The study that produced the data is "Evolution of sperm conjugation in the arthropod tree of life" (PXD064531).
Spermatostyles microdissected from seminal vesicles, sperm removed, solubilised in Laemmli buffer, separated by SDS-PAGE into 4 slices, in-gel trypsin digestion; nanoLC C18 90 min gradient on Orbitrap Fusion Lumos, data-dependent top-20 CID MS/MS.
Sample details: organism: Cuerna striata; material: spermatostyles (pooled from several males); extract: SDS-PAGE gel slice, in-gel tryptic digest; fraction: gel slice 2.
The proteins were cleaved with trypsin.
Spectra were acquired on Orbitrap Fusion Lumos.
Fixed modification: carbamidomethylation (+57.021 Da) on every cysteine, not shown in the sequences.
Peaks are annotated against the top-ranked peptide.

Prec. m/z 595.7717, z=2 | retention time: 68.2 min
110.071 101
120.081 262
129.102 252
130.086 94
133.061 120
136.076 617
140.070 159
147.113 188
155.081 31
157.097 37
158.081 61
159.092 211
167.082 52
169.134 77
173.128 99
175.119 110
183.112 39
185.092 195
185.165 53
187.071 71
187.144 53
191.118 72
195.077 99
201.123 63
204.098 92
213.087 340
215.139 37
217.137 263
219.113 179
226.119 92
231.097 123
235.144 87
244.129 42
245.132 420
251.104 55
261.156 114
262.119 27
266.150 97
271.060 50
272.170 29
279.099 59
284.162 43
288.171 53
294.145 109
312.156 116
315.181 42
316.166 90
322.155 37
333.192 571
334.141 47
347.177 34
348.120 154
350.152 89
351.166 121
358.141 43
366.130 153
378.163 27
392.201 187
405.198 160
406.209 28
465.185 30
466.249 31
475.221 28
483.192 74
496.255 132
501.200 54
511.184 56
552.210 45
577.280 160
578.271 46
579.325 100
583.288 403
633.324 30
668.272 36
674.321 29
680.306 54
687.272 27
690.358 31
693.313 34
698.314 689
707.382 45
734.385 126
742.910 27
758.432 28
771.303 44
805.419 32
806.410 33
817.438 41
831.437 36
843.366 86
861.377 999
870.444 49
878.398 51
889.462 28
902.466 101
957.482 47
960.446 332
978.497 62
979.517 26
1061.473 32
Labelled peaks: 147.113 -> y1 +K, 333.192 -> y2 +W, 496.255 -> y3 +Y, 583.288 -> y4 +S, 698.314 -> y5 +D, 861.377 -> y6 +Y, 960.446 -> y7 +V, 231.097 -> b2 +ET, 129.102 -> y1-H2O, 130.086 -> y1-NH3, 315.181 -> y2-H2O, 316.166 -> y2-NH3, 680.306 -> y5-H2O, 843.366 -> y6-H2O, 213.087 -> b2-H2O, 312.156 -> b3-H2O, 475.221 -> b4-H2O, 173.128 -> internal-TV-CO, 183.112 -> internal-TV-H2O, 201.123 -> internal-TV, 251.104 -> internal-SY, 279.099 -> internal-YD, 322.155 -> internal-YW-CO, 348.120 -> internal-YDS-H2O, 350.152 -> internal-YW, 366.130 -> internal-YDS, 378.163 -> internal-VYD, 552.210 -> internal-DSYW, 136.076 -> immonium Y, 159.092 -> immonium W
Possible peptides: {"ETVYDSYWK": 0.99}
Modified residues: none | Formula: C56H75N11O18 | Precursor error: -0.3 ppm | Matched intensity: 53% | Bond coverage: 7 of 8 | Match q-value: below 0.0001 | Order not shown by the fragments: E1-T2